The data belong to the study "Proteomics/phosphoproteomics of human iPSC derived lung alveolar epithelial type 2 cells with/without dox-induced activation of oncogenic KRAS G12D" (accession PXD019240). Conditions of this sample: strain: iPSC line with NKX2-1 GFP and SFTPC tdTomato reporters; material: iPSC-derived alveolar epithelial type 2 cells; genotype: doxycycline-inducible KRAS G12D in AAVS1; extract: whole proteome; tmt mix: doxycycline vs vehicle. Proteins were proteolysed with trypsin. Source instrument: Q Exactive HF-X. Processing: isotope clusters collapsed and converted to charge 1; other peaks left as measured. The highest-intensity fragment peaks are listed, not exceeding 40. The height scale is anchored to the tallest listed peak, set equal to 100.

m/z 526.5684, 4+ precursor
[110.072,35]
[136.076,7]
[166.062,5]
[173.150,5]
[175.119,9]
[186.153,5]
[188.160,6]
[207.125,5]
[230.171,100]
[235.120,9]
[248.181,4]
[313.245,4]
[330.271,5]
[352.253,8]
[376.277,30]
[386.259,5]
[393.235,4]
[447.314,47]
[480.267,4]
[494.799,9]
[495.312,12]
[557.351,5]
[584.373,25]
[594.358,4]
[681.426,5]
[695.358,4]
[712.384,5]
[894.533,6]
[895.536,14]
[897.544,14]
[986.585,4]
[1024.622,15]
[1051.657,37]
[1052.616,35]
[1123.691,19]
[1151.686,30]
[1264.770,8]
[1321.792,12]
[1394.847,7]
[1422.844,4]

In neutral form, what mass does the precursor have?
2102.244 Da, which is the difference m/z − 1.00728 multiplied by 4.

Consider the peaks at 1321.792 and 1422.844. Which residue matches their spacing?
With a residue mass of 101.048, threonine (T) matches the gap of 101.052.

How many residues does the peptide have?
Length: 13 residues.

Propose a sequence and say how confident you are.
1. (+229.16)-YSSQK(+229.16)VIGTPHAK(+229.16), confident

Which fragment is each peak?
110.072 = imm(H); 136.076 = imm(Y); 207.125 = int(PH-CO); 230.171 = tag ion; 235.120 = int(PH); 376.277 = y1; 393.235 = b1; 447.314 = y2; 480.267 = b2; 584.373 = y3; 681.426 = y4; 695.358 = b4; 1024.622 = a5; 1051.657 = y8; 1052.616 = b5; 1123.691 = a6; 1151.686 = b6; 1264.770 = b7; 1321.792 = b8; 1394.847 = a9; 1422.844 = b9